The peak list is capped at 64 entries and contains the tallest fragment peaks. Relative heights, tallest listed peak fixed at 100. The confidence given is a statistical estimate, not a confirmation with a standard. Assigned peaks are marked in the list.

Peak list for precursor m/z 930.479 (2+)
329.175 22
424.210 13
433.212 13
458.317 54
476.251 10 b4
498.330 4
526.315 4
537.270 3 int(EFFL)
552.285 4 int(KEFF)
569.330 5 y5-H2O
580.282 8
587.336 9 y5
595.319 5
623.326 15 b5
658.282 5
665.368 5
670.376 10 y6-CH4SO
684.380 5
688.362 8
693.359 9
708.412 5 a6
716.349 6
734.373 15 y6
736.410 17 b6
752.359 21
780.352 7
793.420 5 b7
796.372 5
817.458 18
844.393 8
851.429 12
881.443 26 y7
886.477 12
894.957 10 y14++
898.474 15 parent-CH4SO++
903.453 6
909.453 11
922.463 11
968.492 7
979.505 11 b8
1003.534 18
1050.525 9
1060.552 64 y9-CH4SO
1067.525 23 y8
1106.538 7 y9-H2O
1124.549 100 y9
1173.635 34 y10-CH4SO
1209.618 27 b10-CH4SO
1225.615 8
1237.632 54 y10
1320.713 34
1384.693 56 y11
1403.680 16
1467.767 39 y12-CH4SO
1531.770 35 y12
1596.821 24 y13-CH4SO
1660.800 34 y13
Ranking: {"AKEFFLGWFM[+15.9949]EPLTK": "99%"}
Monoisotopic mass: 1858.9328 Da; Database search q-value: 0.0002; Neutral mass: 1858.943 Da

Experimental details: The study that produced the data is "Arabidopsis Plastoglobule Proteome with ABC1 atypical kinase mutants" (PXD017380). In terms of species, the sample is from Arabidopsis thaliana. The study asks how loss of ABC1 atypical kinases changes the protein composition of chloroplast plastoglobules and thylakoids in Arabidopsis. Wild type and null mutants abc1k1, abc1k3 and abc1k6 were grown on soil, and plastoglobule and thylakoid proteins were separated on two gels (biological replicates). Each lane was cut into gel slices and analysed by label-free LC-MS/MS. Experimental condition: strain: Col-0; time: 2.5 weeks growth; medium: soil, 16 hour photoperiod. The protease here was trypsin. The instrument was Q Exactive.